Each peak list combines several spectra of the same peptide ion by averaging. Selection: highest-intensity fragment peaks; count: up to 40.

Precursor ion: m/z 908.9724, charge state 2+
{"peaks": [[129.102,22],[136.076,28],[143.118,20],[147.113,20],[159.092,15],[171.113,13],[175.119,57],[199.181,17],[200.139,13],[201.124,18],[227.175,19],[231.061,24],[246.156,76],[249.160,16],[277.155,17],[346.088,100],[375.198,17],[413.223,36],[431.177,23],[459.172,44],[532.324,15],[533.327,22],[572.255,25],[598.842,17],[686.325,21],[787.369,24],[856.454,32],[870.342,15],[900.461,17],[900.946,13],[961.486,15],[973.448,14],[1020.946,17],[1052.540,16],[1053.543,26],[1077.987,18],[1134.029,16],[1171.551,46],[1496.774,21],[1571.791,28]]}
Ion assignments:
  175.119 y1+ +R
  246.156 y2+ +A
  375.198 y3+ +E
  856.454 y8+
  598.842 y11++ +ALR
  961.486 b8+
  1571.791 b14+
  900.461 prec-NH3++
Candidates, best first:
- MVNFEALRPLAAEEAR, probability 90%
PTMs: none
Molecular formula: C79H129N23O24S
Cleavages seen: 5 of 15
From protein: USG-1 protein (usg, P08390)
Residues: 247-262

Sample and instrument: The origin of the sample is Escherichia coli. Fragmentation by HCD.